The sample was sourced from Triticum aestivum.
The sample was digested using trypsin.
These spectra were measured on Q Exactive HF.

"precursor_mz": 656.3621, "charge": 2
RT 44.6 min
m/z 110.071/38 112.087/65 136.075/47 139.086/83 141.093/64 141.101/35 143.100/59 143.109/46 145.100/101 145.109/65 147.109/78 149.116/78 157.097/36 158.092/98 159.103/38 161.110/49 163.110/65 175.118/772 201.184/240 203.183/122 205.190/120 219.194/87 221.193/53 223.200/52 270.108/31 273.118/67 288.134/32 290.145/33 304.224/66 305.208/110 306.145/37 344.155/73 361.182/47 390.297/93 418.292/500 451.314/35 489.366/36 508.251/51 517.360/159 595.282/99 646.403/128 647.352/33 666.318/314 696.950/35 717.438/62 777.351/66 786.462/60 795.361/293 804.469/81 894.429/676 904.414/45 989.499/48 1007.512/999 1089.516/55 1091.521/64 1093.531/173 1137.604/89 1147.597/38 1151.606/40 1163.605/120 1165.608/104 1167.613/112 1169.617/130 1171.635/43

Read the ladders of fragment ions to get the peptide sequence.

The precursor ion at m/z 656.3621 carries charge 2+, so its neutral mass is 1310.710 Da.

For the y series, read from the C-terminus and start from water plus a proton (19.018):
y1 175.118: +156.100 = R
y2 290.145: +115.027 = D
y3 361.182: +71.037 = A
y4 508.251: +147.069 = F
y5 595.282: +87.031 = S
y6 666.318: +71.036 = A
y7 795.361: +129.043 = E
y8 894.429: +99.068 = V
What is left from the last y ion to MH+: 417.29 = L/I with the terminal +304.21

b series, read from the N-terminus, beginning at a proton (1.007):
b1 418.292: +417.285 = L/I with the terminal +304.21
b2 517.360: +99.068 = V
b3 646.403: +129.043 = E
b4 717.438: +71.035 = A
b5 804.469: +87.031 = S
b? 1137.604: +333.135 = possibly F + W (order not shown)
Gap between the last b ion and the whole peptide (MH+, less water): 156.10 = R

Matched to (itraq8)-LVEASFADR, 1310.714 Da calc. Telling L from I takes more than these masses.

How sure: confident, 99%
Annotation:
- Imm-R-NH3, 112.087
- y1-NH3+, 158.092
- y1+, 175.118
- y2-NH3+, 273.118
- internal-ASF-H2O, 288.134
- y2+, 290.145
- internal-ASF, 306.145
- y3-NH3+, 344.155
- y3+, 361.182
- a1+, 390.297
- b1+, 418.292
- a2+, 489.366
- y4+, 508.251
- b2+, 517.360
- y5+, 595.282
- b3+, 646.403
- precursor-H2O++, 647.352
- y6+, 666.318
- b4+, 717.438
- y7-H2O+, 777.351
- b5-H2O+, 786.462
- y7+, 795.361
- b5+, 804.469
- y8+, 894.429
- b8+, 1137.604